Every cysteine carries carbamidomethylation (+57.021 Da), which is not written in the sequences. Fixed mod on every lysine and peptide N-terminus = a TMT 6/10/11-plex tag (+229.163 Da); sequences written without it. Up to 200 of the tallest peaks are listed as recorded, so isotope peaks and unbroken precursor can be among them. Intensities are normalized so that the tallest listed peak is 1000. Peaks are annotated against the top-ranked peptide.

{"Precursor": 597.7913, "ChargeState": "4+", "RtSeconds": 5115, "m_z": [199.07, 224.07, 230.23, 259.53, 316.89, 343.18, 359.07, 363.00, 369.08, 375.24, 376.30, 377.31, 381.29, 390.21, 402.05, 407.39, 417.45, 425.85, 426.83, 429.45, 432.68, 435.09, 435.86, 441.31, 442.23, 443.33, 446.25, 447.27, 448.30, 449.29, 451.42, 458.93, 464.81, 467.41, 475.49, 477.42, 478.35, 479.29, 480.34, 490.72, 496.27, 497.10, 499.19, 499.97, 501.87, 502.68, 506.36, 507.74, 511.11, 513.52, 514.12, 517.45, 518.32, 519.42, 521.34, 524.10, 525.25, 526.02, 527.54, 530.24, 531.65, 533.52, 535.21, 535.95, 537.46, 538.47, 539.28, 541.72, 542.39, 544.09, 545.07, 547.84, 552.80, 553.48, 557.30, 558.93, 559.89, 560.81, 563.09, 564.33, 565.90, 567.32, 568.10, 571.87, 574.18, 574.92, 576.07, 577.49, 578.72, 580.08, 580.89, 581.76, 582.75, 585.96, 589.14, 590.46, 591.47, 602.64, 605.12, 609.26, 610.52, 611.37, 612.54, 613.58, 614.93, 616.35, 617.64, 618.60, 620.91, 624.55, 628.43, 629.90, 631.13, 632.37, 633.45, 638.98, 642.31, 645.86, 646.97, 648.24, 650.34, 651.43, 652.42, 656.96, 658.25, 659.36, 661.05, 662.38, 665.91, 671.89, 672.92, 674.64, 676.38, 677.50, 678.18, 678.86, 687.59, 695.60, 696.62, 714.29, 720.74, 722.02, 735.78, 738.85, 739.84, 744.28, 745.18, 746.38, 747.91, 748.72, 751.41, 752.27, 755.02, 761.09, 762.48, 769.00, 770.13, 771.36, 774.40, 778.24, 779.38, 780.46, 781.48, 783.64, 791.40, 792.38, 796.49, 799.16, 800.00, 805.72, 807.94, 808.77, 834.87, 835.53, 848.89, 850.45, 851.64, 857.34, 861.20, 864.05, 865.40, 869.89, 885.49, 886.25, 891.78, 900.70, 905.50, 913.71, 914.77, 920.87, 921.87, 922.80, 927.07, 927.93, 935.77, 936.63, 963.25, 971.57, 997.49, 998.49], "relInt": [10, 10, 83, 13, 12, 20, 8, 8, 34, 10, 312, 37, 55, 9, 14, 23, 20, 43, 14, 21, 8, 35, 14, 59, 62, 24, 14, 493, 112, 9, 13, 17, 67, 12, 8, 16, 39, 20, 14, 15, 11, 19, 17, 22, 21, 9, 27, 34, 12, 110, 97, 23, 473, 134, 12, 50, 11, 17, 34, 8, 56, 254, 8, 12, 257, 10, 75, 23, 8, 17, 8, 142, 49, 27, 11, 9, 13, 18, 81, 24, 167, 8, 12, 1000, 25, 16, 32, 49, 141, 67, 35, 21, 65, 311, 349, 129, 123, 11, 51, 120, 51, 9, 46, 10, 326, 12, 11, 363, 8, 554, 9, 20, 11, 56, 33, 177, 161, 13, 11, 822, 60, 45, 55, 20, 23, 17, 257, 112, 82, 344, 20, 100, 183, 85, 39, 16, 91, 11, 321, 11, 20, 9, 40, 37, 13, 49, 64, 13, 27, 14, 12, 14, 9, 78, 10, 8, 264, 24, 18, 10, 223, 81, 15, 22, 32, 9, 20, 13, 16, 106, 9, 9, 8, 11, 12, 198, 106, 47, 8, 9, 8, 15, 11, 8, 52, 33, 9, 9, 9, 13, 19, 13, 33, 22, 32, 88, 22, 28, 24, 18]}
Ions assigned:
- 376.30: y(1) +K
- 447.27: y(2) +A
- 518.32: y(3) +A
- 676.38: y(5) +SA
- 791.40: y(6) +D
- 661.05: y(10)++
- 696.62: y(11)++ +A
- 770.13: y(12)++ +F
- 805.72: y(13)++ +A
- 506.36: b(2) +LY
- 650.34: b(4) +GS
- 779.38: b(5) +E
- 850.45: b(6) +A
- 997.49: b(7) +F
- 632.37: b(4)-H2O
- 377.31: y(1) 13C
- 448.30: y(2) 13C
- 519.42: y(3) 13C
- 677.50: y(5) 13C
- 780.46: b(5) 13C
- 792.38: y(6) 13C
- 851.64: b(6) 13C
- 998.49: b(7) 13C
Best hit: LYGSEAFATDFQDSAAAK, carrying a calcium ion in place of two protons (+37.947 Da) at an undetermined site (confidence 90%)
Protein: Alpha-1-antichymotrypsin (SERPINA3, P01011) | Neutral mass: 2387.136 Da

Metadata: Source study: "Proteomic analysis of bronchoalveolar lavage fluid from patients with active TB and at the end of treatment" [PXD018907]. Sample source (organism): Homo sapiens. The digesting enzyme was trypsin. Fragmentation: CID; instrument: Orbitrap Fusion Lumos. Fragments were measured at unit resolution, so match them within 0.5 m/z.